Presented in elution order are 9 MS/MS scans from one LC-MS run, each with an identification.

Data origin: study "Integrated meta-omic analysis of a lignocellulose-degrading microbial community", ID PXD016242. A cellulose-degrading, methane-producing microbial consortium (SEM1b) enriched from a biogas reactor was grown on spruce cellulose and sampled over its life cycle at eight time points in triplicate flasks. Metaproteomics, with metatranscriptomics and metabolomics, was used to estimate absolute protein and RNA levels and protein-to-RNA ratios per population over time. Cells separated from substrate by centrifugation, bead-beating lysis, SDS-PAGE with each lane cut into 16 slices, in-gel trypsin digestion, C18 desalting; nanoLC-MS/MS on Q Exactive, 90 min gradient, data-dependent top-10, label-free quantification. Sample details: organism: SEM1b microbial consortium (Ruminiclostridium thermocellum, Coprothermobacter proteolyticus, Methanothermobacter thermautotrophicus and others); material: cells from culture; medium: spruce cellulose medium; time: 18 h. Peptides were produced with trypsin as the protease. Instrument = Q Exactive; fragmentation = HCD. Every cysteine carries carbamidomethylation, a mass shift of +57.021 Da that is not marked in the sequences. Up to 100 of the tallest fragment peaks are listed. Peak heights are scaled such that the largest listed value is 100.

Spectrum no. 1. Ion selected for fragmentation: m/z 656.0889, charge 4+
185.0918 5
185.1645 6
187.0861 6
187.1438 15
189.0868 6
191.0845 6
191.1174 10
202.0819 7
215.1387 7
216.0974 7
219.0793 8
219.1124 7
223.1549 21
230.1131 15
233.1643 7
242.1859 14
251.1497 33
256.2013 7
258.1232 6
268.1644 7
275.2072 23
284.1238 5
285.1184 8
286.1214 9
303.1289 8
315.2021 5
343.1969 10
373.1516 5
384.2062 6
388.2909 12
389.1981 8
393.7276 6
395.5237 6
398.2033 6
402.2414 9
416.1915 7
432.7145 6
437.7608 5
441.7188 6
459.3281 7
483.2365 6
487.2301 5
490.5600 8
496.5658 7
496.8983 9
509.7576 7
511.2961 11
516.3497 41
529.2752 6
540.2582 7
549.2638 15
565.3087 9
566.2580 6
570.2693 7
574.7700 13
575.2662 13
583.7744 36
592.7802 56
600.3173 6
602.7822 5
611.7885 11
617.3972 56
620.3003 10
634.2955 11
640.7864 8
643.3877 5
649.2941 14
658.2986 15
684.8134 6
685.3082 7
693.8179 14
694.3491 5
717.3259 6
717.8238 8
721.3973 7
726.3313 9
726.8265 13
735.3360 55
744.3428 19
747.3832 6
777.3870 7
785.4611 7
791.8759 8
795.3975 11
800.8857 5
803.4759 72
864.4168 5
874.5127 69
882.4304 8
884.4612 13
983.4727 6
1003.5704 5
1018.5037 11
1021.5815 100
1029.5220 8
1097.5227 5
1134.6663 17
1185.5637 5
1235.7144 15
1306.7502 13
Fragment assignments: 275.2072 is y2; 388.2909 is y3; 459.3281 is y4; 516.3497 is y5; 617.3972 is y6; 803.4759 is y7; 402.2414 is y7^2; 874.5127 is y8; 437.7608 is y8^2; 1021.5815 is y9; 511.2961 is y9^2; 1134.6663 is y10; 1235.7144 is y11; 1306.7502 is y12; 251.1497 is b2; 565.3087 is b5; 694.3491 is b6; 795.3975 is b7; 398.2033 is b7^2; 882.4304 is b8; 441.7188 is b8^2; 983.4727 is b9; 1097.5227 is b10; 549.2638 is b10^2; 592.7802 is b11^2; 395.5237 is b11^3; 658.2986 is b12^2; 693.8179 is b13^2; 744.3428 is b14^2; 496.5658 is b14^3; 800.8857 is b15^2; 785.4611 is y7-H2O; 393.7276 is y7-NH3^2; 1003.5704 is y9-H2O; 777.3870 is b7-H2O; 389.1981 is b7-H2O^2; 864.4168 is b8-H2O; 432.7145 is b8-H2O^2; 483.2365 is b9-H2O^2; 540.2582 is b10-H2O^2; 583.7744 is b11-H2O^2; 649.2941 is b12-H2O^2; 684.8134 is b13-H2O^2; 685.3082 is b13-NH3^2; 735.3360 is b14-H2O^2; 791.8759 is b15-H2O^2; 223.1549 is a2; 187.1438 is TI-CO internal; 189.0868 is TS internal; 191.0845 is SM-CO internal; 191.1174 is FA-CO internal; 202.0819 is NS internal; 215.1387 is TI internal; 216.0974 is TN internal; 219.0793 is SM internal; 219.1124 is FA internal; 230.1131 is TGA internal; 242.1859 is LK internal; 258.1232 is AW internal; 285.1184 is STN-H2O internal; 303.1289 is STN internal; 343.1969 is TGAL internal; 416.1915 is AWTG internal; 496.8983 is b14^3 13C
Likeliest peptide: HLKGEETSTNSMATIFAWTGALKK
Assignment confidence: very strong
Chemical formula: C116H185N31O36S; Matched intensity: 79%

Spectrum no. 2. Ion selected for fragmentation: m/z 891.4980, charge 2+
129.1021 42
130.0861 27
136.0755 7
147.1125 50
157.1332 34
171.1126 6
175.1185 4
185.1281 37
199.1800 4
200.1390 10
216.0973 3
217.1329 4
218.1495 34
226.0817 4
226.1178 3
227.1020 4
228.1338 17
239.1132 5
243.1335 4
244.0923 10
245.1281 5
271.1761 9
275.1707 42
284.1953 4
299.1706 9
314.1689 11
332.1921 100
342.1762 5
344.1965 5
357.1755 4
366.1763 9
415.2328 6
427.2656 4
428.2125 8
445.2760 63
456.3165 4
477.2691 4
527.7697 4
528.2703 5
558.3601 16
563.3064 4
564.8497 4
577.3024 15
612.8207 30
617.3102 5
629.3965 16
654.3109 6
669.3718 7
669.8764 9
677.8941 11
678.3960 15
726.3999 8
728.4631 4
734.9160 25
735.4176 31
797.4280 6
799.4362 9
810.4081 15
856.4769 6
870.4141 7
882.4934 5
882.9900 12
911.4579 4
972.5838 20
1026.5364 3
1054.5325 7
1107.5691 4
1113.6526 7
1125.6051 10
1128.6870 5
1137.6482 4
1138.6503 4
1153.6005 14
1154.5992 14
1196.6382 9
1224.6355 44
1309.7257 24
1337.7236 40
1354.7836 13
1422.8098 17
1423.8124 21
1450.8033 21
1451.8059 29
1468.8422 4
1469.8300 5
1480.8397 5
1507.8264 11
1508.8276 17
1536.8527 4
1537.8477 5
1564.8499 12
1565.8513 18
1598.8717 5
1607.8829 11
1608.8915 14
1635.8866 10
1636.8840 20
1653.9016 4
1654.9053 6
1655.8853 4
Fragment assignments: 147.1125 is y1; 218.1495 is y2; 275.1707 is y3; 332.1921 is y4; 445.2760 is y5; 558.3601 is y6; 629.3965 is y7; 728.4631 is y8; 972.5838 is y10; 1128.6870 is y11; 564.8497 is y11^2; 1354.7836 is y13; 677.8941 is y13^2; 734.9160 is y14^2; 799.4362 is y15^2; 185.1281 is b2; 314.1689 is b3; 428.2125 is b4; 654.3109 is b6; 810.4081 is b7; 1054.5325 is b9; 527.7697 is b9^2; 1153.6005 is b10; 577.3024 is b10^2; 1224.6355 is b11; 612.8207 is b11^2; 1337.7236 is b12; 1450.8033 is b13; 1507.8264 is b14; 1564.8499 is b15; 1635.8866 is b16; 129.1021 is y1-H2O; 130.0861 is y1-NH3; 200.1390 is y2-H2O; 1451.8059 is y14-NH3; 726.3999 is y14-NH3^2; 157.1332 is a2; 1026.5364 is a9; 1125.6051 is a10; 1196.6382 is a11; 1309.7257 is a12; 1422.8098 is a13; 1536.8527 is a15; 1607.8829 is a16; 882.4934 is precursor-H2O^2; 882.9900 is precursor-NH3^2; 171.1126 is VA internal; 216.0973 is EN-CO internal; 217.1329 is PF-CO internal; 226.0817 is EN-H2O internal; 227.1020 is PE internal; 228.1338 is LGG internal; 243.1335 is LE internal; 244.0923 is EN internal; 245.1281 is PF internal; 284.1953 is VAI internal; 299.1706 is LGGA internal; 344.1965 is PFV internal; 357.1755 is LEN internal; 415.2328 is PFVA internal; 528.2703 is b9^2 13C; 678.3960 is y13^2 13C; 735.4176 is y14^2 13C; 1154.5992 is b10 13C; 1423.8124 is a13 13C; 1508.8276 is b14 13C; 1537.8477 is a15 13C; 1565.8513 is b15 13C; 1608.8915 is a16 13C
Likeliest peptide: ALENPERPFVAILGGAK
Assignment confidence: very strong
Chemical formula: C81H132N22O23; Matched intensity: 87%

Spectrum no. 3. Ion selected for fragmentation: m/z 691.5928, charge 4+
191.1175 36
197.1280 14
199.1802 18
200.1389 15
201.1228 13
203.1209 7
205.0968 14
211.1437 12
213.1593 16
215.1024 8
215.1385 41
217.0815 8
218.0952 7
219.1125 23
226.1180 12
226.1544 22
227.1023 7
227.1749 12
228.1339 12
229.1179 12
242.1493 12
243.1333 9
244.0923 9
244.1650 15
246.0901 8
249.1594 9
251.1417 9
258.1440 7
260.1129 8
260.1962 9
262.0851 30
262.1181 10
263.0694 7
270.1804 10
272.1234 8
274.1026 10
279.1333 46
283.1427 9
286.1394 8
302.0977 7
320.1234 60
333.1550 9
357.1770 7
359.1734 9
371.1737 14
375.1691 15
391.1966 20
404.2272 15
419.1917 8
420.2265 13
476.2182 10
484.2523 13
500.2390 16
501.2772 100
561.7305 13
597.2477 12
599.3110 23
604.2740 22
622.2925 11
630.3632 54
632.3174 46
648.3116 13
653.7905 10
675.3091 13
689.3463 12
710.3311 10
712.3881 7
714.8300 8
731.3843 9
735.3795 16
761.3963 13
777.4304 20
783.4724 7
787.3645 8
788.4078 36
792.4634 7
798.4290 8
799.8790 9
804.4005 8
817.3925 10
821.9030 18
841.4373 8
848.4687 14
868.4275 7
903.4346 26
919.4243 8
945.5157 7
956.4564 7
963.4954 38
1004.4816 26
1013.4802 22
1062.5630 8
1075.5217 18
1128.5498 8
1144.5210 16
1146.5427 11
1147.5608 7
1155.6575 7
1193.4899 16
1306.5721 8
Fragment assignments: 404.2272 is y3; 501.2772 is y4; 251.1417 is y4^2; 632.3174 is y5; 731.3843 is y6; 788.4078 is y7; 903.4346 is y8; 1004.4816 is y9; 1075.5217 is y10; 262.0851 is b2; 375.1691 is b3; 476.2182 is b4; 604.2740 is b6; 675.3091 is b7; 1193.4899 is b12; 1306.5721 is b13; 484.2523 is y4-NH3; 1128.5498 is y11-H2O; 242.1493 is GAI internal; 244.0923 is DGA internal; 270.1804 is VVA internal; 272.1234 is DGV internal; 274.1026 is TDG internal; 357.1770 is DGAI internal
Likeliest peptide: NM[+15.9949]ITGAAQM[+15.9949]DGAILVVAATDGVMPQTR
Assignment confidence: very strong
Chemical formula: C114H195N33O40S3; Matched intensity: 31%

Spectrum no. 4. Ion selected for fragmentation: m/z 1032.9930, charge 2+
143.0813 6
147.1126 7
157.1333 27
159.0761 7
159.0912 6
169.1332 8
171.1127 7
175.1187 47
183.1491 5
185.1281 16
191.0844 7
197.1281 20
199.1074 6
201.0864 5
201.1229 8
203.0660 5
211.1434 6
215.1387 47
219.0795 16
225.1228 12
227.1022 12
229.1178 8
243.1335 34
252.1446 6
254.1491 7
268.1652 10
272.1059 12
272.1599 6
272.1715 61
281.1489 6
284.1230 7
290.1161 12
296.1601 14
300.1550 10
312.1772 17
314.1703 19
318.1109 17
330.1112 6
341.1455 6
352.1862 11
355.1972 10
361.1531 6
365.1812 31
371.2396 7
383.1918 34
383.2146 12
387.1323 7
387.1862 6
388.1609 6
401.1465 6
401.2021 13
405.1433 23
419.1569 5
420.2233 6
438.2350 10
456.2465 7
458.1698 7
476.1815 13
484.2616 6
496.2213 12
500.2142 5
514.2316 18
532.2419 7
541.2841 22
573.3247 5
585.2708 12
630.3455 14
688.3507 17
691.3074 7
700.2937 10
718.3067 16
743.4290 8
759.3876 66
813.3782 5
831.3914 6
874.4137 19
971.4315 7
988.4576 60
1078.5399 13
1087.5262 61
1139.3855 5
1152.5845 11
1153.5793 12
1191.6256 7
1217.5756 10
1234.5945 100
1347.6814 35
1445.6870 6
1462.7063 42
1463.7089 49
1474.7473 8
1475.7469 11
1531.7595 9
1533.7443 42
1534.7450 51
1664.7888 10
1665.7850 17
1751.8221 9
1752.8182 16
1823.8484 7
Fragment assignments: 175.1187 is y1; 312.1772 is y2; 383.2146 is y3; 484.2616 is y4; 541.2841 is y5; 688.3507 is y6; 759.3876 is y7; 874.4137 is y8; 988.4576 is y9; 1087.5262 is y10; 1234.5945 is y11; 1347.6814 is y12; 1462.7063 is y13; 1533.7443 is y14; 1664.7888 is y15; 1751.8221 is y16; 243.1335 is b2; 314.1703 is b3; 401.2021 is b4; 532.2419 is b5; 718.3067 is b7; 831.3914 is b8; 971.4315 is y9-NH3; 1217.5756 is y11-NH3; 1445.6870 is y13-NH3; 225.1228 is b2-H2O; 296.1601 is b3-H2O; 383.1918 is b4-H2O; 514.2316 is b5-H2O; 585.2708 is b6-H2O; 700.2937 is b7-H2O; 813.3782 is b8-H2O; 215.1387 is a2; 157.1333 is LA-CO internal; 159.0761 is AS internal; 185.1281 is LA internal; 191.0844 is SM-CO internal; 201.1229 is DI-CO internal; 219.0795 is SM internal; 229.1178 is DI internal; 254.1491 is LAS-H2O internal; 272.1059 is ASM-H2O internal; 272.1599 is LAS internal; 290.1161 is ASM internal; 300.1550 is ADI internal; 318.1109 is MAD internal; 361.1531 is ASMA internal; 405.1433 is SMAD internal; 1463.7089 is y13 13C; 1534.7450 is y14 13C; 1665.7850 is y15 13C; 1752.8182 is y16 13C
Likeliest peptide: ELASMADIFVNDAFGTAHR
Assignment confidence: very strong
Chemical formula: C90H137N25O29S; Matched intensity: 71%

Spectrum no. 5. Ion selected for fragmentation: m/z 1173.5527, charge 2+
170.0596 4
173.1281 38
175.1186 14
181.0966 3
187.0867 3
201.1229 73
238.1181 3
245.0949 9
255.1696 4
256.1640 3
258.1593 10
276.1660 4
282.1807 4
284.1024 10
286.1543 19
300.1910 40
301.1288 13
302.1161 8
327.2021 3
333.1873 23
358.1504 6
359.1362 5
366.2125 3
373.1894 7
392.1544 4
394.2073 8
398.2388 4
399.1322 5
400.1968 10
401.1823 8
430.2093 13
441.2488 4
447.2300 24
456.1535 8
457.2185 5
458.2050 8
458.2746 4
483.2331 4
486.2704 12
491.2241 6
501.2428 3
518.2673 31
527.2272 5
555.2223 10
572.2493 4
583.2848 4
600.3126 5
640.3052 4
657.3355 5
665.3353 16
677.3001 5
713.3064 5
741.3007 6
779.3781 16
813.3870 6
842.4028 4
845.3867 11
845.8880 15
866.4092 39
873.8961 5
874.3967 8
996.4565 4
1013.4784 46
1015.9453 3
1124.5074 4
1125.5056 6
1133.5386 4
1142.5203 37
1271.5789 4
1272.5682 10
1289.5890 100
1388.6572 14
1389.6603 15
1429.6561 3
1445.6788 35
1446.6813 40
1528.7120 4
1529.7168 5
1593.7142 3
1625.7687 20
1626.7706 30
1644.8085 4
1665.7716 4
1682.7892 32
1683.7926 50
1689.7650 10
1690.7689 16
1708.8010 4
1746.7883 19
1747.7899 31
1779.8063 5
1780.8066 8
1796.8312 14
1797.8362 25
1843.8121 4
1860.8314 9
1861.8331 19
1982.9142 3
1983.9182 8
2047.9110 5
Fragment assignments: 175.1186 is y1; 276.1660 is y2; 333.1873 is y3; 447.2300 is y4; 518.2673 is y5; 665.3353 is y6; 779.3781 is y7; 866.4092 is y8; 1013.4784 is y9; 1142.5203 is y10; 1289.5890 is y11; 1388.6572 is y12; 1445.6788 is y13; 1689.7650 is y15; 845.3867 is y15^2; 1746.7883 is y16; 873.8961 is y16^2; 1860.8314 is y17; 201.1229 is b2; 300.1910 is b3; 486.2704 is b4; 600.3126 is b5; 657.3355 is b6; 501.2428 is y5-NH3; 996.4565 is y9-NH3; 1124.5074 is y10-H2O; 1271.5789 is y11-H2O; 1272.5682 is y11-NH3; 1528.7120 is y14-CH4SO; 1625.7687 is y15-CH4SO; 813.3870 is y15-CH4SO^2; 1682.7892 is y16-CH4SO; 1796.8312 is y17-CH4SO; 1843.8121 is y17-NH3; 1982.9142 is y18-CH4SO; 282.1807 is b3-H2O; 583.2848 is b5-NH3; 640.3052 is b6-NH3; 173.1281 is a2; 458.2746 is a4; 245.0949 is PM[+15.9949] internal; 258.1593 is VW-CO internal; 286.1543 is VW internal; 301.1288 is WN internal; 302.1161 is GPM[+15.9949] internal; 358.1504 is WNG internal; 359.1362 is GPM[+15.9949]G internal; 400.1968 is VWN internal; 401.1823 is PM[+15.9949]GV internal; 457.2185 is VWNG internal; 845.8880 is y15^2 13C; 874.3967 is y16^2 13C; 1389.6603 is y12 13C; 1446.6813 is y13 13C; 1529.7168 is y14-CH4SO 13C; 1626.7706 is y15-CH4SO 13C; 1683.7926 is y16-CH4SO 13C; 1690.7689 is y15 13C; 1747.7899 is y16 13C; 1797.8362 is y17-CH4SO 13C; 1861.8331 is y17 13C
Likeliest peptide: TVVWNGPM[+15.9949]GVFEFSNFANGTR
Assignment confidence: very strong
Chemical formula: C106H152N28O31S; Matched intensity: 84%

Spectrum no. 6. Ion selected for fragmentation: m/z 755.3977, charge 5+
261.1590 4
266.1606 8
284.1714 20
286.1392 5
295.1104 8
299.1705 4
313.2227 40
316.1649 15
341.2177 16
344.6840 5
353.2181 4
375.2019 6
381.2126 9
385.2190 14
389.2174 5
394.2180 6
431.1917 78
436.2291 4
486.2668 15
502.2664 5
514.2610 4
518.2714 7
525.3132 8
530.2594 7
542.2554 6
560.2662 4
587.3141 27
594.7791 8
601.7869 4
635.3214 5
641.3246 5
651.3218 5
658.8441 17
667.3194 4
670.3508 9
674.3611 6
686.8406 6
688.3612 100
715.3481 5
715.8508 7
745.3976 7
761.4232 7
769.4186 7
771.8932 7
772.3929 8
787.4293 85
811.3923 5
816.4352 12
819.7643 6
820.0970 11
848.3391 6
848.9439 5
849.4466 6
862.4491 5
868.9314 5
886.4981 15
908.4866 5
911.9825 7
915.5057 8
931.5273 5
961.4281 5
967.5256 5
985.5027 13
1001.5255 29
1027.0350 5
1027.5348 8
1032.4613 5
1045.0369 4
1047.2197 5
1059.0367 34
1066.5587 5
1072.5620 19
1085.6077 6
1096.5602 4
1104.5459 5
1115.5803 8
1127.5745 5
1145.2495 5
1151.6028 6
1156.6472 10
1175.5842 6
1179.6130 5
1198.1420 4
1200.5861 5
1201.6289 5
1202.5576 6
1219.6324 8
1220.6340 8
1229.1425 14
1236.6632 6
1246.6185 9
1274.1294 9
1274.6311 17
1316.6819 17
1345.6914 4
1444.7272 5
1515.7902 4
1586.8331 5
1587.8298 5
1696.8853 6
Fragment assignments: 284.1714 is y2; 385.2190 is y3; 486.2668 is y4; 587.3141 is y5; 688.3612 is y6; 344.6840 is y6^2; 787.4293 is y7; 394.2180 is y7^2; 886.4981 is y8; 1001.5255 is y9; 1072.5620 is y10; 1219.6324 is y11; 1316.6819 is y12; 658.8441 is y12^2; 1696.8853 is y16; 848.9439 is y16^2; 1066.5587 is y21^2; 1236.6632 is y25^2; 341.2177 is b4; 635.3214 is b6; 594.7791 is b11^2; 651.3218 is b12^2; 686.8406 is b13^2; 715.3481 is b14^2; 771.8932 is b15^2; 1179.6130 is b24^2; 1229.1425 is b25^2; 819.7643 is b25^3; 1096.5602 is b33^3; 266.1606 is y2-H2O; 670.3508 is y6-H2O; 769.4186 is y7-H2O; 1201.6289 is y11-H2O; 313.2227 is a4; 261.1590 is IF internal; 286.1392 is ADV internal; 295.1104 is FM[+15.9949] internal; 299.1705 is VAAG internal; 316.1649 is PFA internal; 381.2126 is PSPV internal; 389.2174 is GAIF internal; 431.1917 is PFAD internal; 530.2594 is PFADV internal; 715.8508 is b14^2 13C; 772.3929 is b15^2 13C; 820.0970 is b25^3 13C; 849.4466 is y16^2 13C; 1220.6340 is y11 13C
Likeliest peptide: VGAIFM[+15.9949]VDMAHIAGLVAAGVHPSPVPFADVVTTTTHK
Assignment confidence: strong
Competing matches: VGAIFMVDM[+15.9949]AHIAGLVAAGVHPSPVPFADVVTTTTHK [very weak]
Chemical formula: C171H270N44O48S2; Matched intensity: 67%

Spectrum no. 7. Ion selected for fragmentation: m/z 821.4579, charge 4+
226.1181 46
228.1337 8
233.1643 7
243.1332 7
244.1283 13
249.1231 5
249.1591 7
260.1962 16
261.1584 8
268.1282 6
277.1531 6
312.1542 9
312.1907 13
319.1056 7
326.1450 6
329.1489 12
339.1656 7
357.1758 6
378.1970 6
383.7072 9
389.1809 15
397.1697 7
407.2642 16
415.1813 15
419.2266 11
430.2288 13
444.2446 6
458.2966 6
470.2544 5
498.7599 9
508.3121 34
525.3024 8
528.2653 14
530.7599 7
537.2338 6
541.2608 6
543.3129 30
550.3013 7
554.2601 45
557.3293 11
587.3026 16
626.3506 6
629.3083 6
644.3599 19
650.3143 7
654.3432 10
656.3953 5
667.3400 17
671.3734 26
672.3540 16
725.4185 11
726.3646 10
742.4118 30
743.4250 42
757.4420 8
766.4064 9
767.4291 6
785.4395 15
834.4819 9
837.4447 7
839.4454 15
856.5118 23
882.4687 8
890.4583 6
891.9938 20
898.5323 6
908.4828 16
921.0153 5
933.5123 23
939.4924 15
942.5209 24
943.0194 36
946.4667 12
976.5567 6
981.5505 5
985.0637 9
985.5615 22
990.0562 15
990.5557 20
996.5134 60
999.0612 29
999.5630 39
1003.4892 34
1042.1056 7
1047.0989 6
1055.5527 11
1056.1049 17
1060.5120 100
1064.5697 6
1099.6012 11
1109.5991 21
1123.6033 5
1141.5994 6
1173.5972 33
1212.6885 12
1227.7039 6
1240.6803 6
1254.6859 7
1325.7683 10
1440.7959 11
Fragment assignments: 260.1962 is y2; 407.2642 is y3; 508.3121 is y4; 671.3734 is y5; 742.4118 is y6; 946.4667 is y8; 1003.4892 is y9; 1060.5120 is y10; 530.7599 is y10^2; 1173.5972 is y11; 587.3026 is y11^2; 430.2288 is b4; 543.3129 is b5; 644.3599 is b6; 743.4250 is b7; 856.5118 is b8; 985.5615 is b9; 1099.6012 is b10; 550.3013 is b10^2; 1212.6885 is b11; 1325.7683 is b12; 1440.7959 is b13; 834.4819 is b15^2; 891.9938 is b16^2; 942.5209 is b17^2; 999.0612 is b18^2; 654.3432 is y5-NH3; 882.4687 is y8-CH4SO; 939.4924 is y9-CH4SO; 996.5134 is y10-CH4SO; 498.7599 is y10-CH4SO^2; 1109.5991 is y11-CH4SO; 525.3024 is b5-H2O; 626.3506 is b6-H2O; 725.4185 is b7-H2O; 933.5123 is b17-H2O^2; 990.0562 is b18-H2O^2; 990.5557 is b18-NH3^2; 1047.0989 is b19-NH3^2; 228.1337 is NL internal; 233.1643 is FL-CO internal; 243.1332 is IE internal; 244.1283 is DK internal; 249.1231 is TF internal; 261.1584 is FL internal; 319.1056 is GGGM[+15.9949] internal; 339.1656 is IEN-H2O internal; 357.1758 is IEN internal; 444.2446 is SDKI internal; 943.0194 is b17^2 13C; 999.5630 is b18^2 13C
Likeliest peptide: VSDKITVIENLLDKVDTLIIGGGM[+15.9949]AYTFLK
Assignment confidence: strong
Chemical formula: C149H248N34O46S; Matched intensity: 66%

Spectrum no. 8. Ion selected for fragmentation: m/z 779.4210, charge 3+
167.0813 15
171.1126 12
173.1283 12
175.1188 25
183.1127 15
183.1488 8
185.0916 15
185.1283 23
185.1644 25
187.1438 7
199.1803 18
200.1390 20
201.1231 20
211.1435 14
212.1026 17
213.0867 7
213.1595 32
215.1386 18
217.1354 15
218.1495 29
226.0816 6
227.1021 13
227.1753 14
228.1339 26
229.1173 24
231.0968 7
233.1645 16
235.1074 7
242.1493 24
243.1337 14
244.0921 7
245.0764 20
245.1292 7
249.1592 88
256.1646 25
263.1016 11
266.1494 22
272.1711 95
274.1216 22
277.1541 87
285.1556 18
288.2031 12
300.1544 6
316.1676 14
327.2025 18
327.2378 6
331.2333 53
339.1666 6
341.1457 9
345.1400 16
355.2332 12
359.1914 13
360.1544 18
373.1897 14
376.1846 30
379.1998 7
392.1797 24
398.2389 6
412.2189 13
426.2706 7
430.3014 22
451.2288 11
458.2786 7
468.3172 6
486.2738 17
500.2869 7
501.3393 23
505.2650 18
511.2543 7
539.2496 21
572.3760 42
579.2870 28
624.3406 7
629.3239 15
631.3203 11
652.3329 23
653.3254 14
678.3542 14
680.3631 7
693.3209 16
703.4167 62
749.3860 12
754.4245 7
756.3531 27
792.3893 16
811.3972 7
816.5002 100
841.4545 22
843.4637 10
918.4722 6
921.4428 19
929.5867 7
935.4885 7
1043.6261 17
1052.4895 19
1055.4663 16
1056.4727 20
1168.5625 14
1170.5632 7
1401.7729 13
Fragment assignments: 218.1495 is y2; 331.2333 is y3; 430.3014 is y4; 501.3393 is y5; 572.3760 is y6; 703.4167 is y7; 816.5002 is y8; 929.5867 is y9; 1043.6261 is y10; 1401.7729 is y14; 277.1541 is b2; 505.2650 is b4; 652.3329 is b5; 749.3860 is b6; 935.4885 is b8; 200.1390 is y2-H2O; 201.1231 is y2-NH3; 249.1592 is a2; 624.3406 is a5; 228.1339 is VGA internal; 242.1493 is AAV internal; 274.1216 is MAA internal; 316.1676 is LMA internal; 345.1400 is TEN internal; 355.2332 is AAVL internal; 360.1544 is DFP internal; 373.1897 is MAAV internal; 376.1846 is LDF internal; 392.1797 is YLD internal; 412.2189 is PSVGA internal; 539.2496 is YLDF internal
Likeliest peptide: IYLDFPSVGATENILMAAVLAK
Assignment confidence: very strong
Chemical formula: C108H174N24O31S; Matched intensity: 46%

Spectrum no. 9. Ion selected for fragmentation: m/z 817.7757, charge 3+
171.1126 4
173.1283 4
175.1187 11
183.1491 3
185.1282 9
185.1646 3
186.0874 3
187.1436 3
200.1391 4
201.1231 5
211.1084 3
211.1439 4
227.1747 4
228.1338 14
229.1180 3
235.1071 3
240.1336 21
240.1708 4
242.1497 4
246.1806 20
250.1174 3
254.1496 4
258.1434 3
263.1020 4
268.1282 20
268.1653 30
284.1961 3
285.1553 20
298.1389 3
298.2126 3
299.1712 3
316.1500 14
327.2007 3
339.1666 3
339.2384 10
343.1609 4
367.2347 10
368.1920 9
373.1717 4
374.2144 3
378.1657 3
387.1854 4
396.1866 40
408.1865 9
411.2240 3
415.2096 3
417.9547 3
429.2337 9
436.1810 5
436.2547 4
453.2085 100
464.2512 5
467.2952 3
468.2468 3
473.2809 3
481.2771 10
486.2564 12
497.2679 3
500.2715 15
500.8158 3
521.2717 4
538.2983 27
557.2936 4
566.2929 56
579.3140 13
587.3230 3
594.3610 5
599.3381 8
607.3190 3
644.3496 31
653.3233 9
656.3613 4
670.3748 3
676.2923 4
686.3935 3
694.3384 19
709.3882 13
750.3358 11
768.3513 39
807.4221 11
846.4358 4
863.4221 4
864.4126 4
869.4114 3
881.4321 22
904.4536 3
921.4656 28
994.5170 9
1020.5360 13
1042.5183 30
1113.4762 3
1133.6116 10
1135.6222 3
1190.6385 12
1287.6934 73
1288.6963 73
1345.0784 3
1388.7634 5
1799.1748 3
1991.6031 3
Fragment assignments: 246.1806 is y2; 579.3140 is y5; 694.3384 is y6; 807.4221 is y7; 921.4656 is y8; 1020.5360 is y9; 1133.6116 is y10; 1190.6385 is y11; 1287.6934 is y12; 644.3496 is y12^2; 268.1282 is b3; 396.1866 is b4; 453.2085 is b5; 566.2929 is b6; 653.3233 is b7; 768.3513 is b8; 881.4321 is b9; 994.5170 is b10; 250.1174 is b3-H2O; 436.1810 is b5-NH3; 750.3358 is b8-H2O; 863.4221 is b9-H2O; 864.4126 is b9-NH3; 240.1336 is a3; 368.1920 is a4; 538.2983 is a6; 171.1126 is GI internal; 173.1283 is IS-CO internal; 185.1282 is IA internal; 186.0874 is QG internal; 200.1391 is VQ-CO internal; 201.1231 is IS internal; 227.1747 is LI internal; 228.1338 is VQ internal; 229.1180 is DL internal; 235.1071 is DF-CO internal; 254.1496 is VPG internal; 258.1434 is GIS internal; 263.1020 is DF internal; 268.1653 is AVP internal; 284.1961 is IAV internal; 285.1553 is GVQ internal; 298.1389 is ISD-H2O internal; 298.2126 is LIA internal; 299.1712 is QGI internal; 316.1500 is ISD internal; 327.2007 is LVN internal; 343.1609 is NLD internal; 367.2347 is VPGL internal; 373.1717 is GISD internal; 429.2337 is ISDL internal; 481.2771 is PGLVN internal; 594.3610 is PGLVNL internal; 1288.6963 is y12 13C
Likeliest peptide: [-17.0265]-QGVQGISDLIAVPGLVNLDFADVK
Assignment confidence: very strong
Chemical formula: C111H179N27O35; Matched intensity: 79%